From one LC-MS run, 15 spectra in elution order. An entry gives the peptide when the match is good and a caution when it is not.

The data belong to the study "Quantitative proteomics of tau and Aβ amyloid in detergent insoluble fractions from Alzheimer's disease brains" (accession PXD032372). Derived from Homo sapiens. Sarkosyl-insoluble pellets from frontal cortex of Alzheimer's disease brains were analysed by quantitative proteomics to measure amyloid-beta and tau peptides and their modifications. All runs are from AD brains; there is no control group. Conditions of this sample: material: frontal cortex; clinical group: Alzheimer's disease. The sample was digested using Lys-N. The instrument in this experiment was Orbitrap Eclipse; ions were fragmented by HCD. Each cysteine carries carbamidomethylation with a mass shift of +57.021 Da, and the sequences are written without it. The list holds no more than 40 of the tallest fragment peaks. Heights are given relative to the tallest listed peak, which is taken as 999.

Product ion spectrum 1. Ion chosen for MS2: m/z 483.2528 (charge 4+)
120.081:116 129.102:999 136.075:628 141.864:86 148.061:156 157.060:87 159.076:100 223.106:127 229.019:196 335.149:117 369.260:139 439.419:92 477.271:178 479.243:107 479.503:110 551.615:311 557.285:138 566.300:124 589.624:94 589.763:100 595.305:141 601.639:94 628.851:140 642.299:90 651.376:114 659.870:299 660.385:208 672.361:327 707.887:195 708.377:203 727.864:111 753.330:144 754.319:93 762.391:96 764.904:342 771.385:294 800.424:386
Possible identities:
#1 KSDANASYLRAARAGHLE: 90%
Bonds covered: 7 of 17 | From protein: Ankyrin-3 (ANK3, Q12955) | Residues whose order the peaks leave open: K1-D3, Y8-H16
Peaks accounted for: [(136.075, "imm Y"), (148.061, "y1"), (557.285, "b16^3+"), (628.851, "y11^2+"), (672.361, "y12^2+"), (707.887, "y13^2+"), (764.904, "y14^2+"), (800.424, "y15^2+")]

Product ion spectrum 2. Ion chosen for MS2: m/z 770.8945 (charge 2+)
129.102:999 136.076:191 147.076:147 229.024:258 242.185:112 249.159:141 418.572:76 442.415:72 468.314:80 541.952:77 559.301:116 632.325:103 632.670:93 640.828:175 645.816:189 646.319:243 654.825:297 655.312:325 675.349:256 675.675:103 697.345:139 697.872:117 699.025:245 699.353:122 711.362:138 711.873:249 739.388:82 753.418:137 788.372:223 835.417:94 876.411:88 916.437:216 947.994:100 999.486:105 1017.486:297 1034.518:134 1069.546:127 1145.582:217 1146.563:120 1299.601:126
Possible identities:
#1 KITSEGGDGATKYIT: 99%
Bonds covered: 8 of 14 | From protein: Neurofilament medium polypeptide (NEFM, P07197) | Residues whose order the peaks leave open: K1-I2, T3-E5, G6-D8, G9-A10
Peaks accounted for: [(136.076, "imm Y"), (242.185, "b2"), (559.301, "b5"), (645.816, "b13-18^2+"), (646.319, "b13-17^2+"), (654.825, "b13^2+"), (711.362, "b14^2+"), (753.418, "y7"), (788.372, "b8"), (916.437, "b10"), (999.486, "b11-18"), (1017.486, "b11"), (1145.582, "b12"), (1299.601, "y13")]

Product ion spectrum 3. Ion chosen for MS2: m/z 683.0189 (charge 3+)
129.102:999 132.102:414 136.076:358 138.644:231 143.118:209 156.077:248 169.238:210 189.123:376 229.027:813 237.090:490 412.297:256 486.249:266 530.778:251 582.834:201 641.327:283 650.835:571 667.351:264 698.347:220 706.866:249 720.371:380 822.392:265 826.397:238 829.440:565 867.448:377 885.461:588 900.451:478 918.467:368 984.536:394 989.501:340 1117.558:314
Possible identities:
#1 KGNVFSSPTAAGTPNKETAGL: 90%
Bonds covered: 8 of 20 | From protein: Caldesmon (CALD1, Q05682) | Residues whose order the peaks leave open: K1-S7, P8-T9, P14-A19
Peaks accounted for: [(132.102, "y1"), (189.123, "y2"), (486.249, "b10-18^2+"), (530.778, "b11^2+"), (641.327, "PNKETA internal"), (720.371, "b7"), (829.440, "y8"), (885.461, "b18-18^2+"), (900.451, "b9-18"), (918.467, "b9"), (989.501, "b10"), (1117.558, "b12")]

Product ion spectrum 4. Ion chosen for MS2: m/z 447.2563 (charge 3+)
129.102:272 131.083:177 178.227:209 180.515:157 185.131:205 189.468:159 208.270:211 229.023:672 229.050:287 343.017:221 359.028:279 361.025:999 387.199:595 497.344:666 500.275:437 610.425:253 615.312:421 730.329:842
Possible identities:
#1 KLLAAIDDIDRP: 90%
Bonds covered: 5 of 11 | From protein: Syndetin (VPS50, Q96JG6) | Residues whose order the peaks leave open: K1-A5, D10-P12
Peaks accounted for: [(387.199, "y3"), (497.344, "b5"), (500.275, "y4"), (610.425, "b6"), (615.312, "y5"), (730.329, "y6")]

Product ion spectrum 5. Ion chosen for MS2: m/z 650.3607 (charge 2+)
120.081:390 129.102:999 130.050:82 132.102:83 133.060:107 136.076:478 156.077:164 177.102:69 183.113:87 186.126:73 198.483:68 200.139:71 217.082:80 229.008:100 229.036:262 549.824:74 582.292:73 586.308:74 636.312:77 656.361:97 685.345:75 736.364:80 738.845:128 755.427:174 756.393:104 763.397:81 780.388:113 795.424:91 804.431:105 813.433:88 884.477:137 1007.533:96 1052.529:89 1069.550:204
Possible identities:
#1 KIVEDAVEQGVL: 90%
Bonds covered: 5 of 11 | From protein: D-glutamate cyclase, mitochondrial (DGLUCY, Q7Z3D6) | Residues whose order the peaks leave open: K1-A6, Q9-G10
Peaks accounted for: [(132.102, "y1"), (656.361, "b6"), (755.427, "b7"), (884.477, "b8"), (1052.529, "b10-17"), (1069.550, "b10")]

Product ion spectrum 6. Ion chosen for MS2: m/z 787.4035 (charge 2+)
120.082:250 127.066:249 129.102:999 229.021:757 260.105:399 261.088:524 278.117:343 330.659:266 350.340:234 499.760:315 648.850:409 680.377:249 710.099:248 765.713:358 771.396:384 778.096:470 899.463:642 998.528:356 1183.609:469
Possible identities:
#1 KDSAIQQQVANLQM: 90%
Bonds covered: 5 of 13 | From protein: Cytoplasmic dynein 1 heavy chain 1 (DYNC1H1, Q14204) | Residues whose order the peaks leave open: K1-Q7, A10-N11, Q13-M14
Peaks accounted for: [(260.105, "y2-18"), (261.088, "y2-17"), (278.117, "y2"), (648.850, "b12^2+"), (771.396, "b7"), (899.463, "b8"), (998.528, "b9"), (1183.609, "b11")]

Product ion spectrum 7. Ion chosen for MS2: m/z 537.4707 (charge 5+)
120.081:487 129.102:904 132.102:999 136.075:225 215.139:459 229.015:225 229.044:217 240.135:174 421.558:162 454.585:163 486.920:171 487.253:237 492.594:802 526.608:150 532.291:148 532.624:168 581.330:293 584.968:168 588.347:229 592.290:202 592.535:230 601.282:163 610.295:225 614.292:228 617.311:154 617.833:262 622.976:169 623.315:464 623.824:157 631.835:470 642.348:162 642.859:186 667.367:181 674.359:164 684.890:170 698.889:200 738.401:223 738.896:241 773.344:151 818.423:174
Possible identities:
#1 KEIINVGHSFHVNFEDNDNRSVL: 90%
Bonds covered: 6 of 22 | From protein: Carbonic anhydrase 1 (CA1, P00915) | Residues whose order the peaks leave open: K1-H11, F14-D16, N17-D18, N19-V22
Peaks accounted for: [(120.081, "imm F"), (132.102, "y1"), (240.135, "b2-18"), (421.558, "b11^3+"), (454.585, "b12^3+"), (492.594, "b13^3+"), (581.330, "b5-17"), (588.347, "y5"), (622.976, "b16^3+"), (623.315, "b11-17^2+"), (631.835, "b11^2+"), (738.401, "b13^2+")]

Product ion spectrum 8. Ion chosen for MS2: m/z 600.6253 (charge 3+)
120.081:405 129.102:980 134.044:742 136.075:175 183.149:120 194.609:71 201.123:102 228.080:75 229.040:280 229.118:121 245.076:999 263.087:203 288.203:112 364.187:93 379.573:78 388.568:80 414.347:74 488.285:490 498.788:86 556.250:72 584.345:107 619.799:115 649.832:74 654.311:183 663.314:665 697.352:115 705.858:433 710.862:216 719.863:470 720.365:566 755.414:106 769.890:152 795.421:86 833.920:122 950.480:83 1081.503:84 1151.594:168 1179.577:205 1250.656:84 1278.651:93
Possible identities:
#1 KMVEGFFDRGASIVED: 90%
Bonds covered: 5 of 15 | Residues whose order the peaks leave open: K1-A11
Peaks accounted for: [(120.081, "imm F"), (134.044, "y1"), (201.123, "SI internal"), (229.118, "VE internal"), (245.076, "y2-18"), (263.087, "y2"), (619.799, "b11^2+"), (654.311, "b12-18^2+"), (663.314, "b12^2+"), (710.862, "b13-18^2+"), (719.863, "b13^2+"), (720.365, "b13^2+ M+1"), (833.920, "b15^2+")]

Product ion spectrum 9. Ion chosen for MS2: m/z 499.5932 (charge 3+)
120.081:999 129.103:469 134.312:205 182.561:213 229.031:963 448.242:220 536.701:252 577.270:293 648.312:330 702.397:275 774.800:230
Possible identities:
#1 KLNFQAFAELCR: 90%
Bonds covered: 4 of 11 | From protein: Inositol-tetrakisphosphate 1-kinase (ITPK1, Q13572) | Residues whose order the peaks leave open: K1-A6, L10-R12
Peaks accounted for: [(120.081, "imm F"), (448.242, "y3"), (577.270, "y4"), (648.312, "y5"), (702.397, "b6")]

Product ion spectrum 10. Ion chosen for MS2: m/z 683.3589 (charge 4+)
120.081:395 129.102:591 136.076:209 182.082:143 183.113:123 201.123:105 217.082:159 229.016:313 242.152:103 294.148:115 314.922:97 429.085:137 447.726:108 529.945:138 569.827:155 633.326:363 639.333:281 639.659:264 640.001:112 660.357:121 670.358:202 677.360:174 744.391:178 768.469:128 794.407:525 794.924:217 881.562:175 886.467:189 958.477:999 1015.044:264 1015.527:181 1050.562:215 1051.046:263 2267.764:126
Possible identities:
#1 KASGPIDHYRITFTPSSGIASEVTVP: 60%
#2 something else: 40%
Peaks accounted for: [(120.081, "imm F"), (136.076, "imm Y"), (183.113, "b2-17"), (201.123, "VT internal"), (217.082, "SE internal"), (242.152, "GIA internal"), (529.945, "b14^3+"), (639.333, "b18^3+"), (670.358, "b12^2+"), (794.407, "b14^2+"), (886.467, "b16^2+"), (958.477, "b18^2+"), (1015.044, "b19^2+"), (1050.562, "b20^2+")]

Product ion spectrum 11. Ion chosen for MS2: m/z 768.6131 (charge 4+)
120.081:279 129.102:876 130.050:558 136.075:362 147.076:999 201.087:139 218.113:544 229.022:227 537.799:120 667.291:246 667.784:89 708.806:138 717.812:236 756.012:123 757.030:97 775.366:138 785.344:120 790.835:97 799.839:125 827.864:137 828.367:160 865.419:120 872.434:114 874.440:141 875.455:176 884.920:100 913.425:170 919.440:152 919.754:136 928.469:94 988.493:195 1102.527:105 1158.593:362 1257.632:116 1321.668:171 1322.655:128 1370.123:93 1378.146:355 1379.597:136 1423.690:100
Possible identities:
#1 KRCTYYETCATYGLNVERVFQDVAQ: 90%
Bonds covered: 7 of 24 | Residues whose order the peaks leave open: K1-A10, Y12-G13, L14-R18, V19-D22
Peaks accounted for: [(120.081, "imm F"), (130.050, "y1-17"), (136.075, "imm Y"), (147.076, "y1"), (201.087, "y2-17"), (218.113, "y2"), (667.291, "b10^2+"), (708.806, "b11-18^2+"), (717.812, "b11^2+"), (756.012, "b18^3+"), (790.835, "b12-17^2+"), (827.864, "b13^2+"), (828.367, "b13^2+ M+1"), (1378.146, "b22^2+")]

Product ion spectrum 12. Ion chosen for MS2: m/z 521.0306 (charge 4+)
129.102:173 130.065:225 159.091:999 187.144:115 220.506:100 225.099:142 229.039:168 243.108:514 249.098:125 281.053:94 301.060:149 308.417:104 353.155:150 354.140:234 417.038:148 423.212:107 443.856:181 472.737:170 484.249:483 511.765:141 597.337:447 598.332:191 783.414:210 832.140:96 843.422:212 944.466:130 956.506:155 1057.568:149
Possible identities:
#1 KEKDNIDITLQWLIQHS: 90%
Bonds covered: 7 of 16 | Residues whose order the peaks leave open: K1-D7, L10-Q11, I14-Q15, H16-S17
Peaks accounted for: [(159.091, "imm W"), (225.099, "y2-18"), (243.108, "y2"), (353.155, "y3-18"), (354.140, "y3-17"), (484.249, "y4"), (597.337, "y5"), (783.414, "y6"), (843.422, "b7"), (956.506, "b8"), (1057.568, "b9")]

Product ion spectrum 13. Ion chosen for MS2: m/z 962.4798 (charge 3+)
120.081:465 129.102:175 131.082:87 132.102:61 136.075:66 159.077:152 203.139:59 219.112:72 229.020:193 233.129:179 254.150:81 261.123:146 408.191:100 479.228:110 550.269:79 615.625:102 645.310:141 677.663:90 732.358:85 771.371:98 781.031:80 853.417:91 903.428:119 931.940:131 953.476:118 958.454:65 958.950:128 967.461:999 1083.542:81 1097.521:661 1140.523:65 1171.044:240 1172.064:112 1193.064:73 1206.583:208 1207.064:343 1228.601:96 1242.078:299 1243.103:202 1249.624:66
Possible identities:
#1 KGQDGRIGVVGGCQEYTGAPYFAAISAL: 90%
Bonds covered: 10 of 27 | From protein: ATP-dependent (S)-NAD(P)H-hydrate dehydratase (NAXD, Q8IW45) | Residues whose order the peaks leave open: K1-E15, Y16-T17, P20-Y21, I25-S26
Peaks accounted for: [(120.081, "imm F"), (131.082, "TG-28 internal"), (132.102, "y1"), (136.075, "imm Y"), (159.077, "TG internal"), (203.139, "y2"), (219.112, "FA internal"), (233.129, "PY-28 internal"), (261.123, "PY internal"), (408.191, "PYF internal"), (479.228, "APYF internal"), (771.371, "b15^2+"), (903.428, "b17^2+"), (931.940, "b18^2+"), (958.454, "b19-18^2+"), (958.950, "b19-17^2+"), (967.461, "b19^2+"), (1097.521, "b21^2+"), (1171.044, "b22^2+"), (1206.583, "b23^2+"), (1242.078, "b24^2+")]

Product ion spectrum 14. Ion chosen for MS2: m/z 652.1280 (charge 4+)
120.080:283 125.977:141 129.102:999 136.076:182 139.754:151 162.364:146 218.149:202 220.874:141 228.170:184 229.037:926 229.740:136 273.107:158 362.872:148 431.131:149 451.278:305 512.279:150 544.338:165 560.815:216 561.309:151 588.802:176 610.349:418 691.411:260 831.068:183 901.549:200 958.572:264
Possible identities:
#1 KVPFIHVGNQVVSELGPIVQFVKA: 90%
Bonds covered: 8 of 23 | From protein: Metaxin-2 (MTX2, O75431) | Residues whose order the peaks leave open: K1-V2, P3-Q10, V12-E14, P17-I18, V19-V22, K23-A24
Peaks accounted for: [(120.080, "imm F"), (218.149, "y2"), (228.170, "b2"), (451.278, "y8^2+"), (512.279, "b14^3+"), (560.815, "b10^2+"), (610.349, "b11^2+"), (691.411, "y6"), (901.549, "y8"), (958.572, "y9")]

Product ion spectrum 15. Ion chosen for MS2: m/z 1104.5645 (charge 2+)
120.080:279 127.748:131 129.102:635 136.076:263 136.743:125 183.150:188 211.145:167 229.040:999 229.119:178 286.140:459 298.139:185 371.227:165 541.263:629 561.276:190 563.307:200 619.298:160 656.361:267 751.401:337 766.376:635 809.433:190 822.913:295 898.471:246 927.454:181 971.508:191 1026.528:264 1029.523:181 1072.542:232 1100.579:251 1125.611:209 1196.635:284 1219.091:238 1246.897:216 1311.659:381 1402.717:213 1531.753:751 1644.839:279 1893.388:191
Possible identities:
#1 KDPEAPIFQVADYGIVADLF: 90%
Bonds covered: 9 of 19 | From protein: Electron transfer flavoprotein subunit alpha, mitochondrial (ETFA, P13804) | Residues whose order the peaks leave open: K1-A5, P6-I7, Y13-G14, V16-F20
Peaks accounted for: [(120.080, "imm F"), (136.076, "imm Y"), (183.150, "PI-28 internal"), (211.145, "PI internal"), (229.119, "DL internal"), (286.140, "VAD internal"), (298.139, "PEA internal"), (541.263, "b5"), (563.307, "b10^2+"), (751.401, "b7"), (766.376, "b14^2+"), (822.913, "b15^2+"), (898.471, "b8"), (1026.528, "b9"), (1125.611, "b10"), (1196.635, "b11"), (1311.659, "b12"), (1531.753, "b14"), (1644.839, "b15")]